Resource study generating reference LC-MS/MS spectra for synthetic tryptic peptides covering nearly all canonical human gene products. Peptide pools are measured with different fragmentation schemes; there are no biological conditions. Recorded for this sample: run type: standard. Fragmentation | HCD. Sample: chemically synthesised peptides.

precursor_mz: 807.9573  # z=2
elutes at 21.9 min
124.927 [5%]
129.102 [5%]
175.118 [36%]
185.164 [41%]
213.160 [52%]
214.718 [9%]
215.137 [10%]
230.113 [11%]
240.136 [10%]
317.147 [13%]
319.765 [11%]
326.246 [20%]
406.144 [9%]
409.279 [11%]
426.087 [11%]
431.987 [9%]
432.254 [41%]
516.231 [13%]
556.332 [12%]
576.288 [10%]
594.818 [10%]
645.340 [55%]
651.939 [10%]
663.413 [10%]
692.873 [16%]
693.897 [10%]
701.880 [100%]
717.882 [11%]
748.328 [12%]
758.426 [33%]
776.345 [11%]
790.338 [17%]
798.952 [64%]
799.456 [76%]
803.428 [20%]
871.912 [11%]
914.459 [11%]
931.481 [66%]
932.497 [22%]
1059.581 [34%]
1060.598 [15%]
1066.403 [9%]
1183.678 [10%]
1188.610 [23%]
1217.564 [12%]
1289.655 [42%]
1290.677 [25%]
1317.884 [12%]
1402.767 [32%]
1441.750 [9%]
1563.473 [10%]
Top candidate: VILTEKQELEKER
Posterior probability: 99%
Modifications: none; Calculated mass: 1613.8988 Da; Bonds covered: 9 of 12; Measured neutral mass: 1613.900 Da; Stretches of unproven order: E8-E10, K11-E12
Peak labels: y11²⁺ 701.88, prec-NH3²⁺ 799.46, y7 931.48, prec-H2O²⁺ 798.95, y10²⁺ 645.34, b2 213.16, y10 1289.66, y3 432.25, a2 185.16, y1 175.12, y8 1059.58, y12²⁺ 758.43, y11 1402.77, y9 1188.61, b3 326.25, y6 803.43, y11-H2O²⁺ 692.87, b5 556.33, y7-NH3 914.46, b4-H2O 409.28, b10 1183.68, y9²⁺ 594.82